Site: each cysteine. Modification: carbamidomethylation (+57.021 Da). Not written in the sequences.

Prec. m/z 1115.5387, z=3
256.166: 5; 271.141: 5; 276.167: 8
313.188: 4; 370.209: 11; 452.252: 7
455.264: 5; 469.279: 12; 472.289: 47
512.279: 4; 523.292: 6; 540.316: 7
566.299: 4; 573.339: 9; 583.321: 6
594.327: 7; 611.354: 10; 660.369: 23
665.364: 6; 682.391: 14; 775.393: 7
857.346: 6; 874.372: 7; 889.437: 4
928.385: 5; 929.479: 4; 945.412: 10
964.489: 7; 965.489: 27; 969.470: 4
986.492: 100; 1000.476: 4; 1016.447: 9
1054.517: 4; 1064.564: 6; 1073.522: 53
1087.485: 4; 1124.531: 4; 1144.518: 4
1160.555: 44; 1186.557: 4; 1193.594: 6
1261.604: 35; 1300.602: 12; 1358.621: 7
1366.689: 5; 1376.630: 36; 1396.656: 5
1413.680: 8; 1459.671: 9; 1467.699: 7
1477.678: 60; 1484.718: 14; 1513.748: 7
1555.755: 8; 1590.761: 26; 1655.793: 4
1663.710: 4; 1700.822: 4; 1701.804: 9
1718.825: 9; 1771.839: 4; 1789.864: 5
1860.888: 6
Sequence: GVVNVAAAGNSNMDLAAAQLTDTSSPNDSTPVTR
Match probability: 0.99
Mods: none
Calculated monoisotopic mass: 3343.5950 Da
Precursor error: -0.2 ppm
Taxon: Streptomyces rimosus
Order taken from the database: G1-V3, G9-D14, P31-V32, T33-R34
Peak labels:
986.492  y(9)
1477.678  y(14)
1073.522  y(10)
472.289  y(4)
1160.555  y(11)
1376.630  y(13)
1261.604  y(12)
1590.761  y(15)
660.369  y(6)
1484.718  b(16)
682.391  b(8)
1300.602  b(14)
469.279  b(5)
370.209  b(4)
611.354  b(7)
1718.825  y(16)
573.339  y(5)
1701.804  y(16)-NH3
1459.671  y(14)-H2O
1555.755  b(17)
276.167  y(2)
1413.680  b(15)
452.252  b(5)-NH3
775.393  y(7)
540.316  b(6)
1467.699  b(16)-NH3
1358.621  y(13)-H2O
594.327  b(7)-NH3
1860.888  y(18)
665.364  b(8)-NH3
523.292  b(6)-NH3
271.141  internal-AAQ
455.264  y(4)-NH3
1396.656  b(15)-NH3
1789.864  y(17)
256.166  b(3)
313.188  internal-VVN
1700.822  y(16)-H2O
889.437  y(8)
969.470  y(9)-NH3
1771.839  y(17)-H2O

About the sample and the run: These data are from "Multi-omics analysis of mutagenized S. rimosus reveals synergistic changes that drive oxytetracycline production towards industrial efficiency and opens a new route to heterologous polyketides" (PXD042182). The sample analysed here came from Streptomyces rimosus subsp. rimosus. The sample was digested using trypsin. Instrument | Q Exactive HF. Fragments with a clear isotope pattern were recalculated as singly charged ions.